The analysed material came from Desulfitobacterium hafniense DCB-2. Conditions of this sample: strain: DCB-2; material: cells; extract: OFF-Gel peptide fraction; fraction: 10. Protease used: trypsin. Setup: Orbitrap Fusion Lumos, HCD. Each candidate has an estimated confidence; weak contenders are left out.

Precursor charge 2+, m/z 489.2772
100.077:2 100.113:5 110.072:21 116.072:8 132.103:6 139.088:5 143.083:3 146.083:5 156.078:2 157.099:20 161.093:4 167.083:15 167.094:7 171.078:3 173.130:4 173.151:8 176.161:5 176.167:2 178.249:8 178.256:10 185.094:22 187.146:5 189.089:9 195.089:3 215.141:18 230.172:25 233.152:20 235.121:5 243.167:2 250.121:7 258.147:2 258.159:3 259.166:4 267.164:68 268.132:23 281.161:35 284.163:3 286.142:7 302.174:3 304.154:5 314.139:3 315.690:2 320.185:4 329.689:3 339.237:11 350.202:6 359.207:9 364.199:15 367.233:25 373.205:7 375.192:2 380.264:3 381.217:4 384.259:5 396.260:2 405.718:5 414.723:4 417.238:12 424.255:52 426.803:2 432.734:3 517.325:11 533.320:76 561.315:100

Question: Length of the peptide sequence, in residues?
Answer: 7 amino acid residues.

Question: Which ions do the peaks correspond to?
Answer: y1 +L 132.103, y2 +T 233.152, y3 +S 320.185, y4 +P 417.238, b1 +[+229.1629]-H 367.233, b2 +G 424.255, b3 +H 561.315, b4^2 +P 329.689, b5^2 +S 373.205, y2-H2O 215.141, y3-H2O 302.174, b5-H2O^2 364.199, b6-H2O^2 414.723, a1 339.237, a2 396.260, a3 533.320, internal PS-CO 157.099, internal ST-CO 161.093, internal PS-H2O 167.083, internal GH-CO 167.094, internal ST-H2O 171.078, internal PS 185.094, internal ST 189.089, internal GH 195.089, internal HP 235.121, internal PST-H2O 268.132, internal PST 286.142, immonium H 110.072, whole tag 230.172

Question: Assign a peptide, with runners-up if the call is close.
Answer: [+229.1629]-HGHPSTL
Reliability: secure, 98%
Close rivals: -